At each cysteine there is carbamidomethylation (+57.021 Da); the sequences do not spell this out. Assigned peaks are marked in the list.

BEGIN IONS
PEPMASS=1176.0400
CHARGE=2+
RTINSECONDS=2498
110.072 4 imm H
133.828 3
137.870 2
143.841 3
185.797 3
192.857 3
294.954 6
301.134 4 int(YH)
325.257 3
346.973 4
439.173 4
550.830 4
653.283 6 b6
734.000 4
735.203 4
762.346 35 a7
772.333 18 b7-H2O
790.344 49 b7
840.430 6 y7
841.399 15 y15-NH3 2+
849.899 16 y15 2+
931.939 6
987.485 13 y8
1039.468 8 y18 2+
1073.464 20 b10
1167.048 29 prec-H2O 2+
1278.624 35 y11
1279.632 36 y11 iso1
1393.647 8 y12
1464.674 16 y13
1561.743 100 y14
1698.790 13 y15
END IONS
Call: SSVSEYHPADGYAFSSNIYTR
How sure: good, 90%
Modifications: none; Chemical formula: C104H147N27O36; Theoretical neutral mass: 2350.0502 Da; Error: +6.5 ppm; Share of listed intensity explained: 90%; Protein: Epidermal growth factor receptor kinase substrate 8 (EPS8, Q12929); Species: Homo sapiens; Measured neutral mass: 2350.065 Da; Order taken from the database: S1-V3, S4-Y6, G11-A13, S15-R21

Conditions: Organism(s): Homo sapiens. Fragmentation by HCD.